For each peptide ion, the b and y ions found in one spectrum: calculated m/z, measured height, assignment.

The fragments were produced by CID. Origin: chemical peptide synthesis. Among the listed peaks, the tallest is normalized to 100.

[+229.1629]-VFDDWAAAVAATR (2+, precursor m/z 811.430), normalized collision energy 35
mz = 591.3340 | h = 100 | label = b3
mz = 1031.5269 | h = 98 | label = y10
mz = 916.4999 | h = 60 | label = y9
mz = 706.3609 | h = 46 | label = b4
mz = 1293.6222 | h = 28 | label = y12
mz = 1146.5538 | h = 22 | label = y11
mz = 329.2386 | h = 21 | label = b1
mz = 476.3070 | h = 16 | label = b2
mz = 517.3093 | h = 10 | label = y5
mz = 1105.5516 | h = 8 | label = b8
mz = 659.3835 | h = 7 | label = y7
mz = 730.4206 | h = 7 | label = y8
mz = 1034.5144 | h = 7 | label = b7
mz = 1204.6200 | h = 7 | label = b9
mz = 963.4774 | h = 6 | label = b6
mz = 1447.7419 | h = 6 | label = b12
mz = 330.1954 | h = 5 | label = y7 2+
mz = 892.4402 | h = 5 | label = b5
mz = 1275.6571 | h = 5 | label = b10
mz = 588.3464 | h = 4 | label = y6
mz = 418.2408 | h = 3 | label = y4
mz = 647.3148 | h = 2 | label = y12 2+
mz = 1346.6942 | h = 2 | label = b11
mz = 347.2037 | h = 1 | label = y3
mz = 458.7536 | h = 1 | label = y9 2+

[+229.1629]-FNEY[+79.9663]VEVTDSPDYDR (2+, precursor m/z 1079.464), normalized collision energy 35
mz = 752.3210 | h = 100 | label = y6
mz = 1406.6078 | h = 80 | label = b9
mz = 968.3956 | h = 28 | label = y8
mz = 1190.5332 | h = 25 | label = b7
mz = 453.2092 | h = 22 | label = y3
mz = 1091.4648 | h = 15 | label = b6
mz = 665.2889 | h = 11 | label = y5
mz = 962.4222 | h = 11 | label = b5
mz = 1705.7196 | h = 11 | label = b12
mz = 620.3242 | h = 8 | label = b3
mz = 867.3479 | h = 8 | label = y7
mz = 1196.5066 | h = 8 | label = y10
mz = 1983.8098 | h = 8 | label = b14
mz = 863.3538 | h = 7 | label = b4
mz = 1067.4640 | h = 7 | label = y9
mz = 491.2816 | h = 6 | label = b2
mz = 568.2361 | h = 6 | label = y4
mz = 1295.5750 | h = 6 | label = y11
mz = 1493.6399 | h = 6 | label = b10
mz = 1781.6902 | h = 6 | label = y14
mz = 1538.6046 | h = 5 | label = y12
mz = 377.2386 | h = 4 | label = b1
mz = 648.2911 | h = 2 | label = y11 2+
mz = 769.8060 | h = 2 | label = y12 2+
mz = 1291.5809 | h = 2 | label = b8
mz = 1590.6926 | h = 2 | label = b11
mz = 1667.6472 | h = 2 | label = y13
mz = 1868.7830 | h = 2 | label = b13
mz = 434.1776 | h = 1 | label = y7 2+
mz = 834.3273 | h = 1 | label = y13 2+

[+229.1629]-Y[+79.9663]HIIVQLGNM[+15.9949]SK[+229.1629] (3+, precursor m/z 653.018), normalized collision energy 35
mz = 532.2806 | h = 100 | label = b6 2+
mz = 781.4075 | h = 72 | label = y5
mz = 588.8226 | h = 67 | label = b7 2+
mz = 747.8725 | h = 50 | label = b10 2+
mz = 468.2513 | h = 45 | label = b5 2+
mz = 463.3078 | h = 43 | label = y2
mz = 836.4269 | h = 43 | label = b4
mz = 617.8550 | h = 35 | label = y9 2+
mz = 376.2757 | h = 33 | label = y1
mz = 617.3334 | h = 32 | label = b8 2+
mz = 935.4953 | h = 31 | label = b5
mz = 418.7171 | h = 30 | label = b4 2+
mz = 447.7495 | h = 30 | label = y6 2+
mz = 674.3548 | h = 29 | label = b9 2+
mz = 894.4916 | h = 28 | label = y6
mz = 724.3861 | h = 27 | label = y4
mz = 610.3431 | h = 25 | label = y3
mz = 561.3129 | h = 22 | label = y8 2+
mz = 1063.5540 | h = 19 | label = b6
mz = 362.6967 | h = 12 | label = y4 2+
mz = 723.3428 | h = 12 | label = b3
mz = 473.1999 | h = 11 | label = b1
mz = 511.7787 | h = 11 | label = y7 2+
mz = 791.3885 | h = 9 | label = b11 2+
mz = 1022.5502 | h = 9 | label = y7
mz = 391.2074 | h = 4 | label = y5 2+
mz = 742.9265 | h = 4 | label = y11 2+
mz = 1176.6379 | h = 4 | label = b7
mz = 305.6752 | h = 3 | label = y3 2+
mz = 1121.6187 | h = 3 | label = y8
mz = 1233.6594 | h = 2 | label = b8
mz = 1234.7026 | h = 2 | label = y9
mz = 305.6330 | h = 1 | label = b2 2+